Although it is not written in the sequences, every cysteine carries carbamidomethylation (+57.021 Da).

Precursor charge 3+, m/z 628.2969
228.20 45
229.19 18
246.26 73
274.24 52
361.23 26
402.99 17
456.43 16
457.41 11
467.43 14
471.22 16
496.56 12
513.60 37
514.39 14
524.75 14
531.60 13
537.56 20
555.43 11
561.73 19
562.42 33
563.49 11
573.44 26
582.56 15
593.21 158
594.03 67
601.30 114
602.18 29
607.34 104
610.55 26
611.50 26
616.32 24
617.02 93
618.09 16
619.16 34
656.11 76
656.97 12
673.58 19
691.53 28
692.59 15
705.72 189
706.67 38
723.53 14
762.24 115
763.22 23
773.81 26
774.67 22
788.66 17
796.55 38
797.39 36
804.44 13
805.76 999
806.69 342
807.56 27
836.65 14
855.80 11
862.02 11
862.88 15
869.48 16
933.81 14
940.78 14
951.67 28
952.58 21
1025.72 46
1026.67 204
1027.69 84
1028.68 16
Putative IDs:
1) CLSLVM[Oxidation]DDEIESEAKK - 99%
Modified residues: oxidation on M6
Formula: C77H131N19O31S2
Monoisotopic mass: 1881.8700 Da
Explained intensity: 44%
Source protein: Nexilin (NEXN, Q0ZGT2)
Position in protein: 224-239
Taxon: Homo sapiens
Neutral mass: 1881.869 Da
Order not shown by the fragments: C1-L2, M6-I10, S12-K16
Identified fragments: 246.26 a2, 274.24 b2, 361.23 b3, 562.42 y5, 563.49 y5 13C, 573.44 b5, 656.11 y11++, 691.53 y6, 692.59 y6 13C, 705.72 y12++, 762.24 y13++, 805.76 y14++

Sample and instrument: The analysed material came from Homo sapiens. The sample: material: carotid atherosclerotic plaque tissue; clinical group: carotid atherosclerosis; method: SDS-PAGE in-gel tryptic digest, label-free LC-MS/MS; fraction: gel band 6. The proteins had been digested by trypsin. Peptide fragmentation: CID. The fragment scans are low resolution (about ±0.5 m/z).